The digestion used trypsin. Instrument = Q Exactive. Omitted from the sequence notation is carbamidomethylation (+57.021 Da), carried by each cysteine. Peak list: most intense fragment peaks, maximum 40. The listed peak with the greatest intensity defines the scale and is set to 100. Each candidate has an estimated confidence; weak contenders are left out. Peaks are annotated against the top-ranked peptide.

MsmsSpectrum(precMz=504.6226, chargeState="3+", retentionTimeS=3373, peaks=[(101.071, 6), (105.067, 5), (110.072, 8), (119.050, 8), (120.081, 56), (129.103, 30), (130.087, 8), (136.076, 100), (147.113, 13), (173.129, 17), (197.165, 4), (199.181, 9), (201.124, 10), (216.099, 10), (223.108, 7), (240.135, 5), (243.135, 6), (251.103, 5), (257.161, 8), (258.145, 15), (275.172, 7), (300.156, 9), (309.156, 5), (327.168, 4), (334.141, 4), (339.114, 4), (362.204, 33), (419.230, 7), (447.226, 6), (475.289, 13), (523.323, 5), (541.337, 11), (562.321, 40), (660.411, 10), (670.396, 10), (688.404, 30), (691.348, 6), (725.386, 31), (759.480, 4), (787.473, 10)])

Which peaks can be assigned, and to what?
Imm-Q: 101.071
Imm-F: 120.081
y1-H2O: 129.103
y1-NH3: 130.087
Imm-Y: 136.076
y1: 147.113
internal-SL-CO: 173.129
internal-SL: 201.124
internal-SQ: 216.099
internal-YS-CO: 223.108
internal-LE: 243.135
internal-YS: 251.103
y2-H2O: 257.161
y2-NH3: 258.145
y2: 275.172
internal-LEG: 300.156
internal-EGF: 334.141
y3: 362.204
internal-LEGF: 447.226
y4: 475.289
b5-H2O: 523.323
b5: 541.337
y5: 562.321
a6: 660.411
b6-H2O: 670.396
b6: 688.404
y6: 725.386
a7: 759.480
b7: 787.473

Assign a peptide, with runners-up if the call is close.
KLLEGFVYSLSQK, almost certain, 99%